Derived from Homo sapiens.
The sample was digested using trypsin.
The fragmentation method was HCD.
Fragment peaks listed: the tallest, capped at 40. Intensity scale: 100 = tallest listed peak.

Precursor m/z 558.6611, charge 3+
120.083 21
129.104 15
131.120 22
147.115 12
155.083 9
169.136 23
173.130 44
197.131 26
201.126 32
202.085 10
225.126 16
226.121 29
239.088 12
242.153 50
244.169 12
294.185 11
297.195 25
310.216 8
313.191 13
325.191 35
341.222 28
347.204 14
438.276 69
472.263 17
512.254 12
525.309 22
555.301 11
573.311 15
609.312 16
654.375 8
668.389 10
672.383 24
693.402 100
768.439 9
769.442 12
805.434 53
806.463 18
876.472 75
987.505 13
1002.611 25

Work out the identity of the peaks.
120.083: immonium F, 129.104: y1-H2O, 147.115: y1, 155.083: internal PG, 169.136: internal VP-CO, 173.130: a2, 197.131: internal VP, 201.126: b2, 226.121: internal PGA, 244.169: y2, 310.216: internal PVL, 325.191: internal PGAV, 341.222: y3, 347.204: y7++, 438.276: y4, 525.309: y5, 555.301: b6-H2O, 573.311: b6, 654.375: b7-H2O, 672.383: b7, 693.402: y7, 1002.611: y10

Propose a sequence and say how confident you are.
TVFPGAVPVLPASPPPK
Reliability: secure

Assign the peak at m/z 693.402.
At m/z 693.402: y7, corresponding to the last 7 residues (PASPPPK), charge 1+.

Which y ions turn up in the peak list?
y1, y2, y3, y4, y5, y7 and y10.

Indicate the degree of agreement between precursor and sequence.
The m/z calculates to 558.6590, so the error is +3.7 ppm.

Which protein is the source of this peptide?
Epidermal growth factor receptor substrate 15-like 1 (EPS15L1, Q9UBC2), residues 217 to 233.